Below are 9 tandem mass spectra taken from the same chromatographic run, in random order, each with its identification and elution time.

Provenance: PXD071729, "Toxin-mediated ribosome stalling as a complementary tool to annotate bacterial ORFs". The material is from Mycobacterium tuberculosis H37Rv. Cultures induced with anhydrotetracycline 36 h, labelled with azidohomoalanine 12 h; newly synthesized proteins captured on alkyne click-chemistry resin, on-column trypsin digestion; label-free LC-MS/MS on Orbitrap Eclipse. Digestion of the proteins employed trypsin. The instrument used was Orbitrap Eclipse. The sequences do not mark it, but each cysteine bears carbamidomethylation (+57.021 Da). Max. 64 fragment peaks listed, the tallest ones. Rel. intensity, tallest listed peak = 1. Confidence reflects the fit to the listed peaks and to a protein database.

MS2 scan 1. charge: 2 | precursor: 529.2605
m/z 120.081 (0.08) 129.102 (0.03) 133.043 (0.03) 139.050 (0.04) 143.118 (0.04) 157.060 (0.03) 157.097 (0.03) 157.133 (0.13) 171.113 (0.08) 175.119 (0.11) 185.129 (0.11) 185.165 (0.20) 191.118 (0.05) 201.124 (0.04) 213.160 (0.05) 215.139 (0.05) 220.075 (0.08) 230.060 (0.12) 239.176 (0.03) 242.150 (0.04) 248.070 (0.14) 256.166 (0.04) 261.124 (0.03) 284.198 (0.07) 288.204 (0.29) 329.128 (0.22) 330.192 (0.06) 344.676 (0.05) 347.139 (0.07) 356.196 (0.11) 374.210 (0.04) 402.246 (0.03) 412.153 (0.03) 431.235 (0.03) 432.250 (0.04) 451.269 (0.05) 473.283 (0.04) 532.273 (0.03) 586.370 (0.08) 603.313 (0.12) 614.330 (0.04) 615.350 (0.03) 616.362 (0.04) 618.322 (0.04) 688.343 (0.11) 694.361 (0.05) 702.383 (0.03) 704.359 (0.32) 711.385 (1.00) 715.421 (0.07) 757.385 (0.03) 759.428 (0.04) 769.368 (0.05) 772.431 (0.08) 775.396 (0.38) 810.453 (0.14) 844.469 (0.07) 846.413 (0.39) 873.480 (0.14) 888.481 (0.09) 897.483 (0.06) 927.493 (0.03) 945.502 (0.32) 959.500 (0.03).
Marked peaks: 175.119 (y1 +R), 451.269 (y3 +LY), 614.330 (y4 +Y), 711.385 (y5 +P), 356.196 (y5++), 810.453 (y6 +V), 897.483 (y7 +S), 248.070 (b2 +CS), 347.139 (b3 +V), 694.361 (y5-NH3), 230.060 (b2-H2O), 329.128 (b3-H2O), 133.043 (a1), 220.075 (a2), 374.210 (internal-PYL)
Proposed peptides: {"CSVPYLYR": "very high"}
Apparently also in the isolation window: IGLATAEDIR (2+, m/z 529.80): 171.113 (b2), 284.198 (b3), 288.204 (y2), 532.273 (y4), 603.313 (y5), 704.359 (y6), 775.396 (y7), 888.481 (y8), 945.502 (y9)
Eluted at 65.6 min

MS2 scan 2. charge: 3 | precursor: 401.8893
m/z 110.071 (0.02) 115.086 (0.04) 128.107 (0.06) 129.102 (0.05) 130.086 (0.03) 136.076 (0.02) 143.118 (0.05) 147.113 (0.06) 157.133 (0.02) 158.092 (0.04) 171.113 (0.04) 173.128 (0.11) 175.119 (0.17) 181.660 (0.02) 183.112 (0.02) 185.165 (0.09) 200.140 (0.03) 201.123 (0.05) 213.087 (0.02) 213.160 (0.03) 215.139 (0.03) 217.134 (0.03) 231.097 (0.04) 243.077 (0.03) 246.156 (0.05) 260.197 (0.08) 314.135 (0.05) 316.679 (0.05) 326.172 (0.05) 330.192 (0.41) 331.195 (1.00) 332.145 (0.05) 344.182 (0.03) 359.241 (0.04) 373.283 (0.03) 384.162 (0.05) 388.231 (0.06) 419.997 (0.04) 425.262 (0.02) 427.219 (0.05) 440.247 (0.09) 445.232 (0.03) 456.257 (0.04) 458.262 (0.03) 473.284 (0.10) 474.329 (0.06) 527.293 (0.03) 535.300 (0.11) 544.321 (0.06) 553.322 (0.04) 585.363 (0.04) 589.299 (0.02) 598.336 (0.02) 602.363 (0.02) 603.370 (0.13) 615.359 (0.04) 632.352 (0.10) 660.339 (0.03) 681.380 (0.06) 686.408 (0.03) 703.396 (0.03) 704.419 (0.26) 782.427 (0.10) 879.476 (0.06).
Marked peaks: 175.119 (y1 +R), 246.156 (y2 +A), 359.241 (y3 +L), 473.284 (y4 +N), 544.321 (y5 +A), 615.359 (y6 +A), 458.262 (b4), 589.299 (b5 +M), 660.339 (b6 +A), 158.092 (y1-NH3), 456.257 (y4-NH3), 527.293 (y5-NH3), 598.336 (y6-NH3), 440.247 (b4-H2O)
Proposed peptides: {"KLDTMAANLAR": "very high"}
Apparently also in the isolation window: VTETLLK (2+, m/z 402.25): 147.113 (y1), 201.123 (b2), 260.197 (y2), 373.283 (y3), 474.329 (y4), 603.370 (y5), 704.419 (y6)
Eluted at 54.0 min

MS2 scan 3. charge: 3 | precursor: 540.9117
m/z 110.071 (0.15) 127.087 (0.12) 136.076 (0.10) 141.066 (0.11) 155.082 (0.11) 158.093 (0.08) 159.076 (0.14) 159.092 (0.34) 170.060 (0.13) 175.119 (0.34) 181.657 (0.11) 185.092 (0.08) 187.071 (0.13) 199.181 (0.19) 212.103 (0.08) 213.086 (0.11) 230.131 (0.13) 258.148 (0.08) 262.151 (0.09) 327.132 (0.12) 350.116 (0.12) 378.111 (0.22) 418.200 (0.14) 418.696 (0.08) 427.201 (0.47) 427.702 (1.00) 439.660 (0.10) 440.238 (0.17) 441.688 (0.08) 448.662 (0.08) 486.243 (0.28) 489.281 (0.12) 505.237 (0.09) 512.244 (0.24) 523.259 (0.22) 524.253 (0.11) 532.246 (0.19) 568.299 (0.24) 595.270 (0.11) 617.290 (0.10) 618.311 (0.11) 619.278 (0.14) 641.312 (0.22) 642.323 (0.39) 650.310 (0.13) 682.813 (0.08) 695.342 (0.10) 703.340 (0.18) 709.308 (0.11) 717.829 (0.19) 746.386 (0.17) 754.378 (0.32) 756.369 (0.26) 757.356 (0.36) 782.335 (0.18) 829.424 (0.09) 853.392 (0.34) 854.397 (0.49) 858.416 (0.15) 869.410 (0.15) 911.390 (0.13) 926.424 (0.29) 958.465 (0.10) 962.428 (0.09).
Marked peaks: 175.119 (y1 +R), 262.151 (y2 +S), 486.243 (y4 +SH), 642.323 (y6 +GV), 756.369 (y7 +N), 958.465 (y9 +TT), 717.829 (y14++), 158.093 (y1-NH3), 709.308 (y14-NH3++), 230.131 (a2), 110.071 (imm H), 159.092 (imm W)
Proposed peptides: {"WAGNSM(+15.99)TTNGVSHSR": "very high"}
Apparently also in the isolation window: GPGDWQAGHR (2+, m/z 540.75): 155.082 (b2), 212.103 (b3), 327.132 (b4), 440.238 (y4), 754.378 (y6), 926.424 (y8)
Eluted at 30.0 min

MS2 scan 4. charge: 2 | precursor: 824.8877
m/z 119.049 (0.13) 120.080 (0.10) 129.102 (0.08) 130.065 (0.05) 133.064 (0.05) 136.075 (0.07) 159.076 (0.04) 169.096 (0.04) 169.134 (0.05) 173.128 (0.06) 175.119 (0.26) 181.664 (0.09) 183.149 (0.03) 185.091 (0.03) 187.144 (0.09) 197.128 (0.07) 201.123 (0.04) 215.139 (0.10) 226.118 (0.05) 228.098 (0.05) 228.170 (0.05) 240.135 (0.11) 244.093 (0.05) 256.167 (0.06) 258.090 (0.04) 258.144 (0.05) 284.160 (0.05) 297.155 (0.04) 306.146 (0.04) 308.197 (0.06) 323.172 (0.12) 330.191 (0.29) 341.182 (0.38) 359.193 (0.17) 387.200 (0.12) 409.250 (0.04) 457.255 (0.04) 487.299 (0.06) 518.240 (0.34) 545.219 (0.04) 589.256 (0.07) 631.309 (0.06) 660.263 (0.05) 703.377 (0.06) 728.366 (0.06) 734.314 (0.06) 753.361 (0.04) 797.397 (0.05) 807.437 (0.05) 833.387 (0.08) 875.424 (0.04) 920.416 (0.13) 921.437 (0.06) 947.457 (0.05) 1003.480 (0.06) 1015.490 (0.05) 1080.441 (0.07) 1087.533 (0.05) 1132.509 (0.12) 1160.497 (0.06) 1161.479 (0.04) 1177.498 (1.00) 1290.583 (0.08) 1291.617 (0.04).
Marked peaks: 175.119 (y1 +R), 387.200 (y3 +PD), 518.240 (y4 +M), 734.314 (y6 +TD), 833.387 (y7 +V), 920.416 (y8 +S), 1080.441 (y9 +C), 1177.498 (y10 +P), 589.256 (y10++), 1290.583 (y11 +L), 258.144 (b3 +GSI), 359.193 (b4 +T), 240.135 (b3-H2O), 341.182 (b4-H2O), 173.128 (internal-SI-CO), 187.144 (internal-IT-CO), 197.128 (internal-IT-H2O), 201.123 (internal-SI), 215.139 (internal-IT), 258.090 (internal-PC), 660.263 (internal-PCSVTD)
Proposed peptides: {"GSITLPCSVTDMPDR": "very high"}
Eluted at 84.8 min

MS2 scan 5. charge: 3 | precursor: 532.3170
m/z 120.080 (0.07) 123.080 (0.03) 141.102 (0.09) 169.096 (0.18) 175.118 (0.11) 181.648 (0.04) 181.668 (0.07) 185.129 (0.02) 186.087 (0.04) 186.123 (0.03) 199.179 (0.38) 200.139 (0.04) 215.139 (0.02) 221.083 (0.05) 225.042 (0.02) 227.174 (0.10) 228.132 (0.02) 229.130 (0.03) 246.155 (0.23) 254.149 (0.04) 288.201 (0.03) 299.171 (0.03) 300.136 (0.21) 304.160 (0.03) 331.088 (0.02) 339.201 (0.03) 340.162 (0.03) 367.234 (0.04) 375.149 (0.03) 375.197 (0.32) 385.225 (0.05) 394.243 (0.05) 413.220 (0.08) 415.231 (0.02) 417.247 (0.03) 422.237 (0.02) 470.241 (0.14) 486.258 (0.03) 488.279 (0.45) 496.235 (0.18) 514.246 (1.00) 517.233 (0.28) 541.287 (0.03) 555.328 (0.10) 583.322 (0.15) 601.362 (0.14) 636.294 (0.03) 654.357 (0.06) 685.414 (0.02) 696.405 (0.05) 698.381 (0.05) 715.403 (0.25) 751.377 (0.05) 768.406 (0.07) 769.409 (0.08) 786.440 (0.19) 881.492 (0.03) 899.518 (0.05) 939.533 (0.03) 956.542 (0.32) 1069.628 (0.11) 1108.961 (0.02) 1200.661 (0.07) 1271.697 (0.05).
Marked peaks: 175.118 (y1 +R), 246.155 (y2 +A), 375.197 (y3 +E), 488.279 (y4 +I), 601.362 (y5 +L), 715.403 (y6 +N), 786.440 (y7 +A), 899.518 (y8 +L), 956.542 (y9 +G), 1069.628 (y10 +L), 1200.661 (y11 +M), 1271.697 (y12 +A), 227.174 (b2 +II), 696.405 (b7), 229.130 (y2-NH3), 698.381 (y6-NH3), 769.409 (y7-NH3), 199.179 (a2), 141.102 (internal-PA-CO), 169.096 (internal-PA), 185.129 (internal-LA), 186.087 (internal-AN), 200.139 (internal-NL-CO), 228.132 (internal-NL), 299.171 (internal-LAN), 300.136 (internal-PAM), 413.220 (internal-IPAM), 415.231 (internal-MLGL), 470.241 (internal-PAMLG), 583.322 (internal-PAMLGL)
Proposed peptides: {"IIPAMLGLANLIEAR": "very high"}
Eluted at 121.9 min

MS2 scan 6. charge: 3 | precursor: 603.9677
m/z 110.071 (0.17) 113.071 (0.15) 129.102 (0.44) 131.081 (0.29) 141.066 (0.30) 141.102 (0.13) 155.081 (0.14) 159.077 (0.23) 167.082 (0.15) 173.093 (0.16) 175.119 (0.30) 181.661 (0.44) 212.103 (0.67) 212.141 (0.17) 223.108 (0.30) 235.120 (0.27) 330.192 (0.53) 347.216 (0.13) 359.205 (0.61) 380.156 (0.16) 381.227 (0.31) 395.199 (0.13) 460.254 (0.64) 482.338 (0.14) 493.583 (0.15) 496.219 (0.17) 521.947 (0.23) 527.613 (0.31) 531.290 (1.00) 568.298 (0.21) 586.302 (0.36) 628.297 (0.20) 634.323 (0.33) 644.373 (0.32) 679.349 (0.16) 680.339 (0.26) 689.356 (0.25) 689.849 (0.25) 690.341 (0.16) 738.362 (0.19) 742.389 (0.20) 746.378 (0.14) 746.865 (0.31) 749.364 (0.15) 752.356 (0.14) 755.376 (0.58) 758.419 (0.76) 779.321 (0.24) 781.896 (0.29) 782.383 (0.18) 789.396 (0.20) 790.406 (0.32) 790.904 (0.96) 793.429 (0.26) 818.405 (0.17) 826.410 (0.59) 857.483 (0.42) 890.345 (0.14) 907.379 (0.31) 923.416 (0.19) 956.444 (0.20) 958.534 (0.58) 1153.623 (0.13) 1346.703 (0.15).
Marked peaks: 175.119 (y1 +R), 359.205 (y3 +PS), 460.254 (y4 +T), 531.290 (y5 +A), 644.373 (y6 +I), 758.419 (y7 +N), 857.483 (y8 +V), 958.534 (y9 +T), 634.323 (y12++ +DGH), 755.376 (y14++ +NQ), 790.904 (y15++ +A), 826.410 (y16++ +A), 159.077 (b2 +GT), 818.405 (b17++), 568.298 (y11-NH3++), 689.356 (y13-H2O++), 689.849 (y13-NH3++), 746.378 (y14-H2O++), 746.865 (y14-NH3++), 781.896 (y15-H2O++), 782.383 (y15-NH3++), 141.066 (b2-H2O), 212.103 (b3-H2O), 131.081 (a2), 155.081 (internal-TA-H2O), 173.093 (internal-TA), 110.071 (imm H)
Proposed peptides: {"GTAANQDGHTVNIATPSR": "very high"}
Eluted at 41.7 min

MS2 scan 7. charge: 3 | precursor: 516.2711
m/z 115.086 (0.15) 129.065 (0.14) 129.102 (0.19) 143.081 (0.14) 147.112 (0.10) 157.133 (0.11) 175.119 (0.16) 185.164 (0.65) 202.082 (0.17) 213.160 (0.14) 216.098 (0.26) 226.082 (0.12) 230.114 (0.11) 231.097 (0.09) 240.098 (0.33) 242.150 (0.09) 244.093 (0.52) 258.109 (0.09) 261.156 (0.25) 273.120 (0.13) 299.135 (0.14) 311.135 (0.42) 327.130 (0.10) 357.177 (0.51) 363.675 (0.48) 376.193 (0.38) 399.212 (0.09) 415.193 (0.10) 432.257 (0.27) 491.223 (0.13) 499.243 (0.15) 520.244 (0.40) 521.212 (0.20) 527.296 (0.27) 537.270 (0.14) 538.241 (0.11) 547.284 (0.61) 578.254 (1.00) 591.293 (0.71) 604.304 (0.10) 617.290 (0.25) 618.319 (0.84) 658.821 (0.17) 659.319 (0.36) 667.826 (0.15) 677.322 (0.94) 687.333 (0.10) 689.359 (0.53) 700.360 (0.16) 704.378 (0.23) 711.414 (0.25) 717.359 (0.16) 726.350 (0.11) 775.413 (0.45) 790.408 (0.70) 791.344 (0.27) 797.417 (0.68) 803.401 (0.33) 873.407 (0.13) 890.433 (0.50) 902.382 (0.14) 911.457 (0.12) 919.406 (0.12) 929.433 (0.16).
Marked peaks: 147.112 (y1 +K), 261.156 (y2 +N), 700.360 (y7), 797.417 (y8 +P), 399.212 (y8++), 911.457 (y9 +N), 667.826 (y13++), 717.359 (y14++ +V), 213.160 (b2 +IV), 129.102 (y1-H2O), 658.821 (y13-H2O++), 659.319 (y13-NH3++), 185.164 (a2)
Proposed peptides: {"IVQSAHNPPAGVDNK": "very high"}
Apparently also in the isolation window: NELVSDGSGR (2+, m/z 517.25): 175.119 (y1), 244.093 (b2), 357.177 (b3), 376.193 (y4), 491.223 (y5), 578.254 (y6), 677.322 (y7), 790.408 (y8)
Eluted at 30.2 min

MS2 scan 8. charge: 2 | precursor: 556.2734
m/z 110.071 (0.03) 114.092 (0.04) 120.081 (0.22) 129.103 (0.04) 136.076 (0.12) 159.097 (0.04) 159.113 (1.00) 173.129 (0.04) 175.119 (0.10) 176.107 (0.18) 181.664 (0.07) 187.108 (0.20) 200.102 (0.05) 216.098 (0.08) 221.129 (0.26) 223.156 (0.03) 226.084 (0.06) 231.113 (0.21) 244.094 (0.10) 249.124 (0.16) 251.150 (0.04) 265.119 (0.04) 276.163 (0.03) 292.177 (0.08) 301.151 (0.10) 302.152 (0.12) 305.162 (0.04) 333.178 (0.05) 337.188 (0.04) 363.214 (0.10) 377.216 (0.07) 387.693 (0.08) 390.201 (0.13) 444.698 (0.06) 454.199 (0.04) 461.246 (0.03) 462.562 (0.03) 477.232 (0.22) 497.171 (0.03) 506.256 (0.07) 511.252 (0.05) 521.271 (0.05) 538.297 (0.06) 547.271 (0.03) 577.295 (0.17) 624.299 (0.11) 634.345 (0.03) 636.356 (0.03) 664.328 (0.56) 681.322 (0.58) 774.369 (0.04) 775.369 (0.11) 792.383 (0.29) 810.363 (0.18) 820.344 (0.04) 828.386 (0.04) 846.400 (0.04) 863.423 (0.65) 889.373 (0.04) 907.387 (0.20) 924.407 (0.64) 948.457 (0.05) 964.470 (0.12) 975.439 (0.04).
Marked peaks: 175.119 (y1 +R), 276.163 (y2 +T), 377.216 (y3 +T), 506.256 (y4 +E), 577.295 (y5 +A), 664.328 (y6 +S), 792.383 (y7 +Q), 863.423 (y8 +A), 964.470 (y9 +T), 249.124 (b2 +FT), 774.369 (y7-H2O), 775.369 (y7-NH3), 387.693 (y7-H2O++), 846.400 (y8-NH3), 231.113 (b2-H2O), 302.152 (b3-H2O), 221.129 (a2), 547.271 (p-H2O++), 120.081 (imm F)
Proposed peptides: {"FTAQSAETTR": "very high"}
Apparently also in the isolation window: SVNEGFSGGEK (2+, m/z 555.76): 187.108 (b2), 301.151 (b3), 333.178 (y3), 390.201 (y4), 477.232 (y5), 624.299 (y6), 681.322 (y7), 810.363 (y8), 924.407 (y9)
Eluted at 32.3 min

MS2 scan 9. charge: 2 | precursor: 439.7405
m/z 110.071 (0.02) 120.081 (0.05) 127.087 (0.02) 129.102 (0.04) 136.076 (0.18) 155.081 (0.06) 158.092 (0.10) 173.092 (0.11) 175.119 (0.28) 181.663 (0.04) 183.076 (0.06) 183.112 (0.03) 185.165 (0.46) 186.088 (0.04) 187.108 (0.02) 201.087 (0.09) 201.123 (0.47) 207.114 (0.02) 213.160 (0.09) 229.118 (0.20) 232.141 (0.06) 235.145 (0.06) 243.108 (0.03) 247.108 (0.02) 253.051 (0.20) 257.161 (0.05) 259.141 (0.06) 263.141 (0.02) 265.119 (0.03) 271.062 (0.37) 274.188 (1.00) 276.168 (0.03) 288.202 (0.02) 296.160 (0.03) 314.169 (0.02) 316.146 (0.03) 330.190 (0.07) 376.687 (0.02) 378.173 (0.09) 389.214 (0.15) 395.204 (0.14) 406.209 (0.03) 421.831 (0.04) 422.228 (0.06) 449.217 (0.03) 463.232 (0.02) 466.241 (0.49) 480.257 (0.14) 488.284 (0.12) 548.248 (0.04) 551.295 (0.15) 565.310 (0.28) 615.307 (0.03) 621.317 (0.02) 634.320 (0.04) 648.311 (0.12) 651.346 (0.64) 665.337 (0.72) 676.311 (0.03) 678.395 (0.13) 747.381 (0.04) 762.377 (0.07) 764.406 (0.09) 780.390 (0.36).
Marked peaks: 175.119 (y1 +R), 232.141 (y2 +G), 395.204 (y3 +Y), 466.241 (y4 +A), 565.310 (y5 +V), 678.395 (y6 +L), 201.087 (b2 +EA), 314.169 (b3 +L), 158.092 (y1-NH3), 378.173 (y3-NH3), 449.217 (y4-NH3), 183.076 (b2-H2O), 296.160 (b3-H2O), 173.092 (a2), 136.076 (imm Y)
Proposed peptides: {"EALVAYGR": "very high"}
Apparently also in the isolation window: LVNAGFTR (2+, m/z 439.25): 213.160 (b2), 276.168 (y2), 480.257 (y4), 551.295 (y5), 665.337 (y6), 764.406 (y7)
Eluted at 46.3 min